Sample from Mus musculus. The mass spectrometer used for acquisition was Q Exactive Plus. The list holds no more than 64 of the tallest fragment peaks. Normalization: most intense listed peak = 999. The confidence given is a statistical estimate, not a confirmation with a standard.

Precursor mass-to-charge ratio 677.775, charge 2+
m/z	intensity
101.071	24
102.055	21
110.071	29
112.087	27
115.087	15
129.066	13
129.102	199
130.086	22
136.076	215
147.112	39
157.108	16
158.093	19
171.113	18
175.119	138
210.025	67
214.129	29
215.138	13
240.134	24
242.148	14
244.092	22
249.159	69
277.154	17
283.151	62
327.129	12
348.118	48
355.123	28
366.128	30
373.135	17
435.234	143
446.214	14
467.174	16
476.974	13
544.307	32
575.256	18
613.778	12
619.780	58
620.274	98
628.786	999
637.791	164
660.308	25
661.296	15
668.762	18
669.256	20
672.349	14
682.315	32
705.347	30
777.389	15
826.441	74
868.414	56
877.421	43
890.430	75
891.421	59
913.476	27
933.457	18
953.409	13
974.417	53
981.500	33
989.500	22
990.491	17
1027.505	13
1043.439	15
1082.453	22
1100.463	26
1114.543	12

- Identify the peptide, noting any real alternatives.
  RGS(ph)YEYSQER 99%

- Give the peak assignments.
  101.07  imm Q
102.06  imm E
112.09  imm R-NH3
136.08  imm Y
157.11  y1-H2O+
158.09  y1-NH3+
175.12  y1+
214.13  b2+
283.15  b3-H3PO4+
446.21  b4-H3PO4+
575.26  b5-H3PO4+
628.79  parent-H3PO4++
668.76  parent-H2O++
669.26  parent-NH3++
682.32  y5+
953.41  b8-H3PO4+
974.42  y7+
1043.44  y8-H3PO4+
1082.45  b9-H3PO4+
1100.46  y9-H3PO4+

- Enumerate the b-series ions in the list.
  b2.

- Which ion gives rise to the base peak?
  mz=628.786; ion=parent-H3PO4++; description=the whole peptide after loss of phosphoric acid

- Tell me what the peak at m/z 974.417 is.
  Peak at m/z 974.417, assigned y7+: the last 7 residues (YEYSQER), charge 1+.